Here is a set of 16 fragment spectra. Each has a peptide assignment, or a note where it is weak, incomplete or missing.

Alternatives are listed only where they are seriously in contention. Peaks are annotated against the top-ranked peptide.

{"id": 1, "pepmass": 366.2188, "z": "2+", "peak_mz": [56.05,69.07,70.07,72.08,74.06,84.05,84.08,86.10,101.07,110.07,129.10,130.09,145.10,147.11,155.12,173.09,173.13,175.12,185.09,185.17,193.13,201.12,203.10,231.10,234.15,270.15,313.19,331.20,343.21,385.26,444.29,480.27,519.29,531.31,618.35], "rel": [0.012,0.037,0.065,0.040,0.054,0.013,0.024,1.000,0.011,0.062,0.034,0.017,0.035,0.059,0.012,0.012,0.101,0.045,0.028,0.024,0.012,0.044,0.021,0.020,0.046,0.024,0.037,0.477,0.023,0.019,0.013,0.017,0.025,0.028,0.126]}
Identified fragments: 147.11: y_1 +K, 234.15: y_2 +S, 331.20: y_3 +P, 444.29: y_4 +I, 531.31: y_5 +S, 618.35: y_6 +S, 201.12: b_2 +IS, 129.10: y_1-H2O, 130.09: y_1-NH3, 313.19: y_3-H2O, 270.15: b_3-H2O, 173.13: a_2, 185.09: int. PS, 70.07: imm. P, 84.08: imm. K-NH3, 86.10: imm. L/I
Top hit: ISSIPSK (high)
Molecular formula: C32H58N8O11; Taxon: Streptomyces rimosus; Observed mass: 730.423 Da; Order not fixed by the main ion series: none

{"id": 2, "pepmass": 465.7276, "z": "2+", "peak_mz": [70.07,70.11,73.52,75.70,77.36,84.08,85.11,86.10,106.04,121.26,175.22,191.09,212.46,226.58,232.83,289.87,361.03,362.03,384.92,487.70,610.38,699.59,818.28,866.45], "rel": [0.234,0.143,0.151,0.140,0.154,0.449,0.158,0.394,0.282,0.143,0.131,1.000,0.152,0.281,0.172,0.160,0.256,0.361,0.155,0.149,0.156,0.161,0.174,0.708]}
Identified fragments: nothing assigned
Top hit: unknown
Observed mass: 929.441 Da

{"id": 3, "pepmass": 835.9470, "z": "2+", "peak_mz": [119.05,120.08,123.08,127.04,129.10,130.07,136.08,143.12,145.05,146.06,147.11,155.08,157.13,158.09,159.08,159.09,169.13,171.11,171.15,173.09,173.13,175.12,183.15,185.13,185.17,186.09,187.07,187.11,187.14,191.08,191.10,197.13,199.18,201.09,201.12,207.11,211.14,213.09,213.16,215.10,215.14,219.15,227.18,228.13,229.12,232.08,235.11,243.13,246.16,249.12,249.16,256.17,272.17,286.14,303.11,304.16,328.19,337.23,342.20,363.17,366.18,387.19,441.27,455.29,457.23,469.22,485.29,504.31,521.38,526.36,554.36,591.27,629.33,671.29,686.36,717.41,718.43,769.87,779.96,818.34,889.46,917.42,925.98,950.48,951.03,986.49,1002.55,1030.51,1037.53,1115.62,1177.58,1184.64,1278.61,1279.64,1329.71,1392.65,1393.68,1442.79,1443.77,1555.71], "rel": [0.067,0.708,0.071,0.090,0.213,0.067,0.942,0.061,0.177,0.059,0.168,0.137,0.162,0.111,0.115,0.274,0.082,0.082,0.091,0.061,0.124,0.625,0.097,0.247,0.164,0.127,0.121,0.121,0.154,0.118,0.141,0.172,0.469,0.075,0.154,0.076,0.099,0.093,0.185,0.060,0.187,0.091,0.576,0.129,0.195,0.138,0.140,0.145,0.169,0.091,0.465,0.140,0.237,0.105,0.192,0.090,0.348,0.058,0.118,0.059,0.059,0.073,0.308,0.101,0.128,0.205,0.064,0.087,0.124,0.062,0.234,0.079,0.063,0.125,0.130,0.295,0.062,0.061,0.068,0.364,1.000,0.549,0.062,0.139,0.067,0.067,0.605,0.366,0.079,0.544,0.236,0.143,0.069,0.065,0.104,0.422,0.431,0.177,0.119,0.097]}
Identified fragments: nothing assigned
Top hit: unassigned
Observed mass: 1669.879 Da

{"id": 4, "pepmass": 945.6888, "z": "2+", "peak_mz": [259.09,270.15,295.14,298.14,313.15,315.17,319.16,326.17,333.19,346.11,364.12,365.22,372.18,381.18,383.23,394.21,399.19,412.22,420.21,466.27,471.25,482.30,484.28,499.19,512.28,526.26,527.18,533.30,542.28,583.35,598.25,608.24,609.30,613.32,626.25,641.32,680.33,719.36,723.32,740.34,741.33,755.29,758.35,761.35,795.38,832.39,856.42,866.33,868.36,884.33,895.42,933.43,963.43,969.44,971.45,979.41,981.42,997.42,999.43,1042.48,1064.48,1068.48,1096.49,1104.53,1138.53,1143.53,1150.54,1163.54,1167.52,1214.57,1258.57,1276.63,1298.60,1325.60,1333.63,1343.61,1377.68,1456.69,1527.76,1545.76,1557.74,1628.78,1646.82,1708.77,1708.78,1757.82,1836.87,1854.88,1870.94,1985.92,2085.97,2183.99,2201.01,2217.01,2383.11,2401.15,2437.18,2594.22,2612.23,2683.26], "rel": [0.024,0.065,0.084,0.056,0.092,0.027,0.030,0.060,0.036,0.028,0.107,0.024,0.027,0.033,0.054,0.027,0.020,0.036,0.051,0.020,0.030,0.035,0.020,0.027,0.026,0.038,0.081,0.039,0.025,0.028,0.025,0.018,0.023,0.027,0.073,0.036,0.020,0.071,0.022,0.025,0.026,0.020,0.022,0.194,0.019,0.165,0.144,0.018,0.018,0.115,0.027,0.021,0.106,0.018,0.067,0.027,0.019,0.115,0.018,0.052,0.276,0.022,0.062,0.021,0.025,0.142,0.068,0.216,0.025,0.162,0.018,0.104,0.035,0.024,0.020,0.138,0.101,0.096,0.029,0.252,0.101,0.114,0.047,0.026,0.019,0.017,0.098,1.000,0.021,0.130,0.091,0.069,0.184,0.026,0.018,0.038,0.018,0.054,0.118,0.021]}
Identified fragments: nothing assigned
Top hit: not identified
Observed mass: 1889.363 Da

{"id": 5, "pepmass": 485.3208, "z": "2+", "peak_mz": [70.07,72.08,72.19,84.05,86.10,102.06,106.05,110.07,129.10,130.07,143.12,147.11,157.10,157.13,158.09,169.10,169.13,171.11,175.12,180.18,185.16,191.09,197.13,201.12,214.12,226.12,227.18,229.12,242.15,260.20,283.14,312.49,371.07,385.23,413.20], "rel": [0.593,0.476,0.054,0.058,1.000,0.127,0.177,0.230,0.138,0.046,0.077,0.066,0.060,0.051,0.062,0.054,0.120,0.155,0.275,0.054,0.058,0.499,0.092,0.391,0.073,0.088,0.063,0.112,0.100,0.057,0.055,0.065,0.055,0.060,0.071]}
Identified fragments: nothing assigned
Top hit: unidentified
Observed mass: 968.627 Da

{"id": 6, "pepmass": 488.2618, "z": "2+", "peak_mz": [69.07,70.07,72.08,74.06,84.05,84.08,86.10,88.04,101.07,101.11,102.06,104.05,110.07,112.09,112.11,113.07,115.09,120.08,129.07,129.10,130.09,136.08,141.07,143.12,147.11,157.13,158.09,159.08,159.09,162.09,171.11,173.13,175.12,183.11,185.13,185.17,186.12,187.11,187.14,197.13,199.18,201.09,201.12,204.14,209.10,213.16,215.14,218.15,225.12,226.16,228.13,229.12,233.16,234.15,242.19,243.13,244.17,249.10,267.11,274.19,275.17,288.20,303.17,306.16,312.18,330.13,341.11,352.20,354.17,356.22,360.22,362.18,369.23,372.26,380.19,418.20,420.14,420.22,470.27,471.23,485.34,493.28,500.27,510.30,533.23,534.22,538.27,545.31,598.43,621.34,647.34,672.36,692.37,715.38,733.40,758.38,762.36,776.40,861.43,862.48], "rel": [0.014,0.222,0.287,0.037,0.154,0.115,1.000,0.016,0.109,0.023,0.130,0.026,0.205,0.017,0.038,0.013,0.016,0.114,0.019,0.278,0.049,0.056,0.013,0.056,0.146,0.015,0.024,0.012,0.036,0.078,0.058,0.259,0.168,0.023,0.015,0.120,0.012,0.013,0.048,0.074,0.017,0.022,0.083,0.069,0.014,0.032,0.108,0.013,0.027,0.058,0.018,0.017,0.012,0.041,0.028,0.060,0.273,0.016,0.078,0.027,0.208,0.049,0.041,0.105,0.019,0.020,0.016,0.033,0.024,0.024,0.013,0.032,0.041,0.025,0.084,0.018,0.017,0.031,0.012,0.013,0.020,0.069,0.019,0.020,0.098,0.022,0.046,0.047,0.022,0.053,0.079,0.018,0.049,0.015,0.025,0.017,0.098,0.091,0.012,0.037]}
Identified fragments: 147.11: y_1 +K, 234.15: y_2 +S, 420.22: y_3 +W, 733.40: y_6 +EAL, 243.13: b_2 +EL, 129.10: y_1-H2O, 130.09: y_1-NH3, 715.38: y_6-H2O, 225.12: b_2-H2O, 354.17: b_3-H2O, 102.06: a_1, 215.14: a_2, 84.05: imm. E-H2O, 84.08: imm. K-NH3, 86.10: imm. L/I, 101.11: imm. K, 159.09: imm. W
Top hit: ELEALWSK (low)
Observed mass: 974.509 Da

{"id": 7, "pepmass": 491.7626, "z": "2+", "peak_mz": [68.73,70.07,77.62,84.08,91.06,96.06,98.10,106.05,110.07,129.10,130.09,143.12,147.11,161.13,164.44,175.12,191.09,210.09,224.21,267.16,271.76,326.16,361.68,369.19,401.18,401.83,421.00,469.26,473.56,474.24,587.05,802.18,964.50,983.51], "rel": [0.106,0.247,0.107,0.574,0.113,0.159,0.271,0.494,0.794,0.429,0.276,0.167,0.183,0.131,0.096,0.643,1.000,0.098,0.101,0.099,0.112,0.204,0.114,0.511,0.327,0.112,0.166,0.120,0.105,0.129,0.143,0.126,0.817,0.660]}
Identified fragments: nothing assigned
Top hit: none found
Observed mass: 981.511 Da

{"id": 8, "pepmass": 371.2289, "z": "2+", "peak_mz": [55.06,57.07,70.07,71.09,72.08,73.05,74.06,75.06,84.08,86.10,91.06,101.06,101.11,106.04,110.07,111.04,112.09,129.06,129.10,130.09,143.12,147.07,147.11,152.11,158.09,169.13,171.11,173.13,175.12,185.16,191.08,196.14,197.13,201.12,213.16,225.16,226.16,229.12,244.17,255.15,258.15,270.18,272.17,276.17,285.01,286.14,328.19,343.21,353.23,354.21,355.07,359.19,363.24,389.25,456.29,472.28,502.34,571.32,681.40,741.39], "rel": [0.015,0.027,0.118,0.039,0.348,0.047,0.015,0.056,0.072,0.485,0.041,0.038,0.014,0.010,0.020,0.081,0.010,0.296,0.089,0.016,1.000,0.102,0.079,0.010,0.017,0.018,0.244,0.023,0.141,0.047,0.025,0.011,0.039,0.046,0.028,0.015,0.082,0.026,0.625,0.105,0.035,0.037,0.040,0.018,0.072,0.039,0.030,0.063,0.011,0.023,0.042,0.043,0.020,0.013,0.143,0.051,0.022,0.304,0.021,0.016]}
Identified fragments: 147.11: y_1 +K, 244.17: y_2 +P, 359.19: y_3 +D, 472.28: y_4 +I, 171.11: b_2 +GL, 270.18: b_3 +V, 129.10: y_1-H2O, 130.09: y_1-NH3, 226.16: y_2-H2O, 143.12: a_2, 185.16: int. LV-CO, 201.12: int. ID-CO, 213.16: int. LV, 229.12: int. ID, 328.19: int. VID, 70.07: imm. P, 72.08: imm. V, 84.08: imm. K-NH3, 86.10: imm. L/I, 101.11: imm. K
Top hit: GLVIDPK (low)
Observed mass: 740.443 Da

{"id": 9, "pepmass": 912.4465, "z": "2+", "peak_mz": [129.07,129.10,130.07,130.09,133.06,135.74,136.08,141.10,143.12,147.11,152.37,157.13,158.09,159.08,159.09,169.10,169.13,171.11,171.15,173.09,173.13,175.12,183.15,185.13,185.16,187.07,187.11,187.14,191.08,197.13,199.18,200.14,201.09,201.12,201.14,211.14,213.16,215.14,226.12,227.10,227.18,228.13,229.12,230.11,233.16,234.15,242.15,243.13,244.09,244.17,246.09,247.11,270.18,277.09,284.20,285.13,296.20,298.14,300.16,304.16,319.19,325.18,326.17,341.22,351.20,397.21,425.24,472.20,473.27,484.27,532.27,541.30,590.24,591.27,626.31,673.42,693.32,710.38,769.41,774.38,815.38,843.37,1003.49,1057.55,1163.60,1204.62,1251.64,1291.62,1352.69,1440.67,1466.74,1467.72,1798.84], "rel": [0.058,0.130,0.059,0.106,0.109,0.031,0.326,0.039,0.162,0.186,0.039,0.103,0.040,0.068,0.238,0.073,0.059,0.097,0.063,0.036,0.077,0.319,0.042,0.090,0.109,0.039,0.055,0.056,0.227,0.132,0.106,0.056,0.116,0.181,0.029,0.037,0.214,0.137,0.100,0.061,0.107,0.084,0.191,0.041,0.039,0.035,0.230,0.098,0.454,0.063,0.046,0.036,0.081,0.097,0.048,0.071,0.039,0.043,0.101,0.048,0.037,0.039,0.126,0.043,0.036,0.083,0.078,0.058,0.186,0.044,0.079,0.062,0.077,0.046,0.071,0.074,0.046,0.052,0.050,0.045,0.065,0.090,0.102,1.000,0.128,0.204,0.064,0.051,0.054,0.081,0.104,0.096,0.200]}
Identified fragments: nothing assigned
Top hit: unassigned
Observed mass: 1822.878 Da

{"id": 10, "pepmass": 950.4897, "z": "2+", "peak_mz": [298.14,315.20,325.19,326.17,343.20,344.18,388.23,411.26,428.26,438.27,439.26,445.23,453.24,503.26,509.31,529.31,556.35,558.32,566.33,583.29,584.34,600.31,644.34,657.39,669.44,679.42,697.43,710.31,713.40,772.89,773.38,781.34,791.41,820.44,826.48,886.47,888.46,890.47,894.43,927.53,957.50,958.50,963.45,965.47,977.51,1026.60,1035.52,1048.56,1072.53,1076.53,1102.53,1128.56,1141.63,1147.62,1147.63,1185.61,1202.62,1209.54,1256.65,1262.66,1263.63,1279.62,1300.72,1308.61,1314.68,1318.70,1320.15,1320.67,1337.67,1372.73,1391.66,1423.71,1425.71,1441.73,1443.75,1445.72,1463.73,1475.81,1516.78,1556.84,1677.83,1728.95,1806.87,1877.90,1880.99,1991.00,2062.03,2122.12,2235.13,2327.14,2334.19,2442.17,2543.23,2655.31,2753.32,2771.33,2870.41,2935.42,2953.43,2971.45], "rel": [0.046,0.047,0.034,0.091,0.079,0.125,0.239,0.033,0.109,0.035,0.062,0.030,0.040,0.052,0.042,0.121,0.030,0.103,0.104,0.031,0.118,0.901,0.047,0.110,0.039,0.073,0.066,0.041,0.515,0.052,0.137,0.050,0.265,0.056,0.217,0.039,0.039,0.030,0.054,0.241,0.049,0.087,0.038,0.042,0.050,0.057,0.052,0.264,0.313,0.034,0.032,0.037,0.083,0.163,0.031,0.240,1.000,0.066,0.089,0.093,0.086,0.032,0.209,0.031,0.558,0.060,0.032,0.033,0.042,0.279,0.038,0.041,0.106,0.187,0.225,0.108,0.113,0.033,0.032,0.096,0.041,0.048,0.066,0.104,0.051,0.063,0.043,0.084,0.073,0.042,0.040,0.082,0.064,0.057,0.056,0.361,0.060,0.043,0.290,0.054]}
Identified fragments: 388.23: y_4, 644.34: y_7 +AGQ, 1185.61: b_14, 1256.65: b_15 +A
Top hit: TAARAASNAASAAAAAGQAAAR (very low); alternatively VADAMRAHPEYVAGTRR (very low)
Different peptides fit this precursor.
Observed mass: 1898.965 Da

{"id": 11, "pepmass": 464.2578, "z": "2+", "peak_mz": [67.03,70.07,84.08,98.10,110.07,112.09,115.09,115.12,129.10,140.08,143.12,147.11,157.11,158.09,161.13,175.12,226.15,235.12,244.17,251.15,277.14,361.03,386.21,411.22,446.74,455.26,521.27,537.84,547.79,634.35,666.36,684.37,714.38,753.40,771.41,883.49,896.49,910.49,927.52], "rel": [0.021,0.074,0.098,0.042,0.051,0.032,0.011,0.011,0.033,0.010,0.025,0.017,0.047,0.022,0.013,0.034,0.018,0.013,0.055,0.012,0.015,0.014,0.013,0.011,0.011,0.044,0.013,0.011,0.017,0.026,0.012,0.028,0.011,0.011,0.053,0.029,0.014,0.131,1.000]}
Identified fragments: 175.12: y_1 +R, 521.27: y_5, 634.35: y_6 +L, 771.41: y_7 +H, 386.21: y_7^2+, 753.40: b_7, 157.11: y_1-H2O, 158.09: y_1-NH3, 277.14: b_2-NH3, 455.26: prec-H2O^2+, 927.52: prec, 110.07: imm. H, 112.09: imm. R-NH3
Top hit: RHLTTSGR (medium); alternatively RHITTSGR (very low)
I/L variants: identical fragment masses.
Observed mass: 926.501 Da

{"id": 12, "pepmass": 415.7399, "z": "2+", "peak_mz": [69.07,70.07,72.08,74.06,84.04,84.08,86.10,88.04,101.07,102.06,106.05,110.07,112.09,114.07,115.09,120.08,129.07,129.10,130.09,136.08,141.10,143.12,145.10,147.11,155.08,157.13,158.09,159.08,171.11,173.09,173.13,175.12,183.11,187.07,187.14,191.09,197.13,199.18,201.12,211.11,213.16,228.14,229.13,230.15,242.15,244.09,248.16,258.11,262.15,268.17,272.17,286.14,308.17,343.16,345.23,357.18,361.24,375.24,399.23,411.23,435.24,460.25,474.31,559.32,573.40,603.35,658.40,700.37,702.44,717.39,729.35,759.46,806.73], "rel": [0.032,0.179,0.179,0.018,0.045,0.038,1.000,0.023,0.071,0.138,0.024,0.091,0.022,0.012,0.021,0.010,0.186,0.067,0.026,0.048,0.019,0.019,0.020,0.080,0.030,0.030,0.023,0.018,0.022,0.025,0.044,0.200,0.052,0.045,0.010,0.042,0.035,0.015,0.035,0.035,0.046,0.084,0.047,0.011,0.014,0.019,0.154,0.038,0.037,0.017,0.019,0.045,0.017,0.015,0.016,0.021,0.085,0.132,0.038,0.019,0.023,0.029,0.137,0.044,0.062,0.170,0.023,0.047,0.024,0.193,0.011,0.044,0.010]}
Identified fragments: 175.12: y_1 +R, 262.15: y_2 +S, 375.24: y_3 +L, 474.31: y_4 +V, 603.35: y_5 +E, 717.39: y_6 +N, 228.14: b_2 +IN, 357.18: b_3 +E, 158.09: y_1-NH3, 700.37: y_6-NH3, 211.11: b_2-NH3, 173.13: int. LS-CO, 183.11: int. LS-H2O, 201.12: int. LS, 213.16: int. VL, 244.09: int. NE, 343.16: int. NEV, 72.08: imm. V, 84.04: imm. E-H2O, 86.10: imm. L/I, 102.06: imm. E, 112.09: imm. R-NH3
Top hit: INEVLSR (fairly high)
Molecular formula: C35H63N11O12; Taxon: Streptomyces rimosus; Observed mass: 829.465 Da; Order not fixed by the main ion series: none

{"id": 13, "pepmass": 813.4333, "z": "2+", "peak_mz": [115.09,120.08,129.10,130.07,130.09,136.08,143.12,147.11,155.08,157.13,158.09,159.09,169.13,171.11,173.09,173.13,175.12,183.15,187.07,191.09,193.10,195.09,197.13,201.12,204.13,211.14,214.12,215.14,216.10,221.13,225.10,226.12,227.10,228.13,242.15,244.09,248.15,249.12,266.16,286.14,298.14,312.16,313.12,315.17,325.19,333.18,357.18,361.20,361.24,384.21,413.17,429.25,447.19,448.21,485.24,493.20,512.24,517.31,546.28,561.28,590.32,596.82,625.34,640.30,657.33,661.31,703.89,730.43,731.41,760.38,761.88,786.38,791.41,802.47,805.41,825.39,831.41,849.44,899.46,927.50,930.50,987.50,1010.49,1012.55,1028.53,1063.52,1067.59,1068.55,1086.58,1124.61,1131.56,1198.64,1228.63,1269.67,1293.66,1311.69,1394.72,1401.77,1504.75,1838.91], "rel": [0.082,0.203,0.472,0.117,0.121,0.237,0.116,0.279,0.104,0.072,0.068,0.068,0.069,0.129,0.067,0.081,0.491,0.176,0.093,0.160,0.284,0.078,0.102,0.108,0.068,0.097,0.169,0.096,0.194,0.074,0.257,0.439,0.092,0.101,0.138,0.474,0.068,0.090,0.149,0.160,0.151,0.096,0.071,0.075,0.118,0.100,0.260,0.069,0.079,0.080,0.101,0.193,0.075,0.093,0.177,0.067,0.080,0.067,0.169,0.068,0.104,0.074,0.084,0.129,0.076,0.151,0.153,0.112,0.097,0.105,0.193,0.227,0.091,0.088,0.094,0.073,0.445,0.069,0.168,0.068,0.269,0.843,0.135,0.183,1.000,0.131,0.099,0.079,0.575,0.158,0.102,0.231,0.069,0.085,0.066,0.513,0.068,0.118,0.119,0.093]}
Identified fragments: nothing assigned
Top hit: not identified
Observed mass: 1624.852 Da

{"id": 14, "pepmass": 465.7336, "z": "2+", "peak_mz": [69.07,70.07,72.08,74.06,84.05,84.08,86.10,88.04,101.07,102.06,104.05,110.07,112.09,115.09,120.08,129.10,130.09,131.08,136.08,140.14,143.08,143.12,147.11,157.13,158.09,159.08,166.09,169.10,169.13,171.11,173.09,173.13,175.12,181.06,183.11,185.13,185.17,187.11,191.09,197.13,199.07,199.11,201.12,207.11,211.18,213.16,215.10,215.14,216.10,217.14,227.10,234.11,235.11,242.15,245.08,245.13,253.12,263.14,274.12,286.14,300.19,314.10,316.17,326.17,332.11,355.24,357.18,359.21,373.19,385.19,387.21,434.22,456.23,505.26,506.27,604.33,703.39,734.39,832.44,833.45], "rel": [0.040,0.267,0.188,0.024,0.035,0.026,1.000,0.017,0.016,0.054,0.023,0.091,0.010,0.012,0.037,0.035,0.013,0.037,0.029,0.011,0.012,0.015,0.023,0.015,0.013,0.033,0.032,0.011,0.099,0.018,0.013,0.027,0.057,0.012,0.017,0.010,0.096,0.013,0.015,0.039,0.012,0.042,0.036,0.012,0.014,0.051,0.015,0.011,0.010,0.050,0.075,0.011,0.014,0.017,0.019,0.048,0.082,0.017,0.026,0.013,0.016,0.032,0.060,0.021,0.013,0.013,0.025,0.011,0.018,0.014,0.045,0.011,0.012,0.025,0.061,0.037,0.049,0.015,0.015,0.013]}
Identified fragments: nothing assigned
Top hit: not identified
Observed mass: 929.453 Da

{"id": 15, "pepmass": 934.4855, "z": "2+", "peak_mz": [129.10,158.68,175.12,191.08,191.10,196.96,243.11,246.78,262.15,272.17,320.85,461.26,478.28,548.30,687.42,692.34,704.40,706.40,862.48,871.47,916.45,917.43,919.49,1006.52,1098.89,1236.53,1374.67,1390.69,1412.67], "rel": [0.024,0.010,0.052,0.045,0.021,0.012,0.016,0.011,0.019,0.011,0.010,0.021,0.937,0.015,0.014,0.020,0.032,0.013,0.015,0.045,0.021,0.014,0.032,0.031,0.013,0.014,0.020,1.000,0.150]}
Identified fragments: 175.12: y_1 +R, 272.17: y_2 +P, 1412.67: b_11
Top hit: MIDWLRAEHPYALPR (low)
Observed mass: 1866.956 Da

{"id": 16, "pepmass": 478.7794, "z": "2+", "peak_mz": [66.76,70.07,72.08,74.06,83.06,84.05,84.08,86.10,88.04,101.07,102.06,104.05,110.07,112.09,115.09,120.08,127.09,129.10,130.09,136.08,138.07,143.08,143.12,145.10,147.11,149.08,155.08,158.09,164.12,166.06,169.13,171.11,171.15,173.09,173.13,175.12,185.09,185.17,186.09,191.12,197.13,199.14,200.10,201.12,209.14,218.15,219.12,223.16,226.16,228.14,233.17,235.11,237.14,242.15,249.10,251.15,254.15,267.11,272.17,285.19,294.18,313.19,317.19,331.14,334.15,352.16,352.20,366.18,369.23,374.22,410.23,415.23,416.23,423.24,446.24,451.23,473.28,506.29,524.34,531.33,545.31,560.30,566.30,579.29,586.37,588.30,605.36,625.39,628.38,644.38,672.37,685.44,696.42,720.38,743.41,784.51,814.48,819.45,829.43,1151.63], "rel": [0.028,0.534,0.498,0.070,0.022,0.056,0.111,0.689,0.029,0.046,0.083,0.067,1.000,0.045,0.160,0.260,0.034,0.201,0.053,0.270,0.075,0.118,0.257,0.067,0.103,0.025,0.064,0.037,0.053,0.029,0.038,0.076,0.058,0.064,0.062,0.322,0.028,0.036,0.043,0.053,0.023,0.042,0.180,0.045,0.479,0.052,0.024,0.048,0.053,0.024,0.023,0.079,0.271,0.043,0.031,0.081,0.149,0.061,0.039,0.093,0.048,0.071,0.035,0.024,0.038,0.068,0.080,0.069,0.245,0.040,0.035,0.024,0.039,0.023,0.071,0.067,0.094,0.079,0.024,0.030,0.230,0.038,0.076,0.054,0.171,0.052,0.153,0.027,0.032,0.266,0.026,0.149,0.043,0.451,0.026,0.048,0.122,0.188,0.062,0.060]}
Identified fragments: 175.12: y_1 +R, 317.19: y_3 +AA, 446.24: y_4 +E, 545.31: y_5 +V, 644.38: y_6 +V, 814.48: y_8 +GL, 143.08: b_2 +AA, 200.10: b_3 +G, 313.19: b_4 +L, 158.09: y_1-NH3, 115.09: a_2, 285.19: a_4, 242.15: int. AGL, 72.08: imm. V, 84.05: imm. E-H2O, 86.10: imm. L/I, 102.06: imm. E, 112.09: imm. R-NH3
Top hit: AAGLVVEAAR (fairly high)
Molecular formula: C41H73N13O13; Taxon: Streptomyces rimosus; Observed mass: 955.544 Da; Order not fixed by the main ion series: none

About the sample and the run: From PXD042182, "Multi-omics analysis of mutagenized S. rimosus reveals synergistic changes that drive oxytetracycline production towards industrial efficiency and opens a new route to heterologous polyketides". The sample comes from Streptomyces rimosus subsp. rimosus. Proteins were subjected to digestion with trypsin. MS instrument: Q Exactive HF. The peak lists were processed by MaxQuant, which moves fragments of known charge to their 1+ m/z.